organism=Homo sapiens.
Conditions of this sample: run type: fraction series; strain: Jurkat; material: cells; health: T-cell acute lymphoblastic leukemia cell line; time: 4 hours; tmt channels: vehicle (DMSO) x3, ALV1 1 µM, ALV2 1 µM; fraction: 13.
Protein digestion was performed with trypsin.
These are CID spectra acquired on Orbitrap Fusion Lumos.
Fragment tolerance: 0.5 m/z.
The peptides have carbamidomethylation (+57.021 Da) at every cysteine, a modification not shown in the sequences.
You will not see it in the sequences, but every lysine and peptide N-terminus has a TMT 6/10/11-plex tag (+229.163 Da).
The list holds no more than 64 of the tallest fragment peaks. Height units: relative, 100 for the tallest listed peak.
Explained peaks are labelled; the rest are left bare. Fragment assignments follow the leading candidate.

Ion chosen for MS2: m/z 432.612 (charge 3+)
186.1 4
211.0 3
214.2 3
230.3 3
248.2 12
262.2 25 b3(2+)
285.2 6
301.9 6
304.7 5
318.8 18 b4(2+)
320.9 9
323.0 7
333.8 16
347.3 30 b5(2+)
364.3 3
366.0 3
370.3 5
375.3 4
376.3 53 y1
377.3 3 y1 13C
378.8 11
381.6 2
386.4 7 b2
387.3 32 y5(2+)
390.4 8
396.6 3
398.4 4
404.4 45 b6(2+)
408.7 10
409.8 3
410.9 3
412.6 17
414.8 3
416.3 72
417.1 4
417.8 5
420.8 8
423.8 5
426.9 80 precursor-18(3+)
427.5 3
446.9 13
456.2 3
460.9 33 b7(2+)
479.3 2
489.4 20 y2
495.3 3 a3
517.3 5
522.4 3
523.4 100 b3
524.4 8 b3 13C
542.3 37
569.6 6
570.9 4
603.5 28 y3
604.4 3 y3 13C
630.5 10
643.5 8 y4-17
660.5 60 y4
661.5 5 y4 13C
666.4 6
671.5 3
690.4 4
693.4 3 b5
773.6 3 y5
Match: VGHIGNLK
P(correct): 0.99
Modifications: only the fixed ones
Molecular formula: C53[13C]8H104N14[15N]2O14
Explained intensity: 62%
Cleavages seen: 6 of 7
Organism: Homo sapiens
Observed mass: 1294.814 Da